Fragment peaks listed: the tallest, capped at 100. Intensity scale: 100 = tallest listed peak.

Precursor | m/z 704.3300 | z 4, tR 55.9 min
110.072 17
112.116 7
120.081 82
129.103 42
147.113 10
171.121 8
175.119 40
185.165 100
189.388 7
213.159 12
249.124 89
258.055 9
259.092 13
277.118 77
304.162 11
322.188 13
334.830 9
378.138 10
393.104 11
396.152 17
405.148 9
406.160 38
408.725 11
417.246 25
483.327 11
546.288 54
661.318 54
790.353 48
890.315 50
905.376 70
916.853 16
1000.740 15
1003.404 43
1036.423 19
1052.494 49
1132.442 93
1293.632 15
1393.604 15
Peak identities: 175.119 y1 +R | 304.162 y2 +E | 417.246 y3 +L | 546.288 y4 +E | 661.318 y5 +D | 790.353 y6 +E | 905.376 y7 +D | 1036.423 y8 +M | 1393.604 y11 +LDQ[Deamidated] | 213.159 b2 +LV | 1052.494 b9 | 1293.632 b11 +IQ | 185.165 a2 | 259.092 internal EE | 378.138 internal EEH-H2O | 396.152 internal EEH | 483.327 internal IQKL | 110.072 immonium H
Best hit: LVEEHLDSEIQKLDQ[Deamidated]MDEDELER - 80% / LVEEHLDSEIQ[Deamidated]KLDQMDEDELER - 15% / LVEEHLDSEIQKLDQMDEDELER as its M+1 isotope - 5%
Protein: Thioredoxin domain-containing protein 9 (TXNDC9, O14530)
Location: 24-46
Protein's organism: Homo sapiens

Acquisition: The biological source of the sample is Homo sapiens. Enzymatic digestion was performed using trypsin. Fragmentation by HCD.